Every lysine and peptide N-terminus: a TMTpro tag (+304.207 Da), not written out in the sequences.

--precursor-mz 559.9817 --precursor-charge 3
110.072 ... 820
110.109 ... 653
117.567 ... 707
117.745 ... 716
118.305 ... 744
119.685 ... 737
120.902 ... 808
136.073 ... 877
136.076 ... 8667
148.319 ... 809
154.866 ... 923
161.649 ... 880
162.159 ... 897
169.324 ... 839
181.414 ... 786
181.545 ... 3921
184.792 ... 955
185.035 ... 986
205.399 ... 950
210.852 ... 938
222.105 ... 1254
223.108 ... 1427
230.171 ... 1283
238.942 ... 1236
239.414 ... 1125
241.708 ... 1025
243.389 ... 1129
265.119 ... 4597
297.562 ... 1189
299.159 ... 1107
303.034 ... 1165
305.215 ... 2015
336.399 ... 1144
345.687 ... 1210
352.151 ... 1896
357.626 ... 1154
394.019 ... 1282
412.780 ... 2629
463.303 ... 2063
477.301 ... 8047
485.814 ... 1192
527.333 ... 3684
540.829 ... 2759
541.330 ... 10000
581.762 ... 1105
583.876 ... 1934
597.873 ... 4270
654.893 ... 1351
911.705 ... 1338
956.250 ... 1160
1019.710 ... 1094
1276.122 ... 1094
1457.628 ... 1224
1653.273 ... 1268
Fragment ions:
imm. Y: 136.076
y2-H2O: 265.119
tag ion: 305.215
y3-H2O: 352.151
b2++: 412.780
b3++: 477.301
b4++: 541.330
b5++: 597.873
b6++: 654.893
Proposed peptide: SKEQLNSYT
Confidence: fairly high, 95%
Modified residues: only the fixed ones | Calculated monoisotopic mass: 1676.9230 Da | Error: +0.1 ppm | Share of listed intensity explained: 44% | Backbone bonds with an ion: 5 of 8 | Protein match: Neuronal membrane glycoprotein M6-b (Gpm6b, P35803) | Position in protein: 320-328 | Neutral mass: 1676.923 Da

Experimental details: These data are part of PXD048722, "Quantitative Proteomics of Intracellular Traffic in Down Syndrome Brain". Origin (species): Mus musculus. Protease for the digest: trypsin. Note that the instrument was Orbitrap Fusion.